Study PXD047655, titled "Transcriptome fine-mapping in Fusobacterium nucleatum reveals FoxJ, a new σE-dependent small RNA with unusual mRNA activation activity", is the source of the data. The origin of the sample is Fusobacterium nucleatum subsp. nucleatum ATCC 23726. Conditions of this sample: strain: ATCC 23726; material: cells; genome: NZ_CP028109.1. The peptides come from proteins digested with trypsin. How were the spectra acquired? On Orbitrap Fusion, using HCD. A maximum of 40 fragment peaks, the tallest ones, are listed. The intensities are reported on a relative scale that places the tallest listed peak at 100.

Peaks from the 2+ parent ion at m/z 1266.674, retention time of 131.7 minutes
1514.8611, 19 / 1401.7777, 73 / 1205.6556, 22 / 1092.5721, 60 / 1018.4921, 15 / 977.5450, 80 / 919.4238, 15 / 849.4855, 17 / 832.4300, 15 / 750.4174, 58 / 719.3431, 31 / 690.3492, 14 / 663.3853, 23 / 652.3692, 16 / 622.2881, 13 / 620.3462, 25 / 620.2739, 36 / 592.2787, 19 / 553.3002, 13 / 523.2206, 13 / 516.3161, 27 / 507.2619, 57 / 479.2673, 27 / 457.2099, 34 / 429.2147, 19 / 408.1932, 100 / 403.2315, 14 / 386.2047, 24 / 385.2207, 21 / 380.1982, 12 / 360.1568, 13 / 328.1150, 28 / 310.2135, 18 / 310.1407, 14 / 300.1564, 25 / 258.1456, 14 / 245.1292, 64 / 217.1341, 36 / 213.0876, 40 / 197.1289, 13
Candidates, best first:
* LADPDPFYVLPVLN(+0.98)GAVSFLQQK (0.99)
Formula: C120H182N26O34
Theoretical neutral mass: 2531.3312 Da
Share of listed intensity explained: 89%
Bonds covered: 12 of 22
Source protein: Membrane protein insertase YidC (yidC, Q8RHA4)
Position in protein: 128-150
Neutral mass: 2531.333 Da
Residues whose order the peaks leave open: L1-D3, P4-Y8, P11-V12, G15-A16, Q21-K23
Peak annotations: 197.1289 [internal-PV], 213.0876 [internal-DP], 217.1341 [internal-PF-CO], 245.1292 [internal-PF], 258.1456 [y2-NH3], 300.1564 [b3], 310.1407 [internal-PDP], 310.2135 [internal-VLP], 328.1150 [internal-DPD], 360.1568 [internal-DPF], 385.2207 [y3-H2O], 386.2047 [y3-NH3], 403.2315 [y3], 408.1932 [internal-PFY], 457.2099 [internal-PDPF], 507.2619 [internal-PFYV], 516.3161 [y4], 523.2206 [internal-DPFY], 553.3002 [internal-PVLN(+0.98)GA], 620.2739 [internal-PDPFY], 620.3462 [internal-PFYVL], 663.3853 [y5], 719.3431 [internal-PDPFYV], 750.4174 [y6], 849.4855 [y7], 919.4238 [b8], 977.5450 [y9], 1018.4921 [b9], 1092.5721 [y10], 1205.6556 [y11], 1401.7777 [y13], 1514.8611 [y14]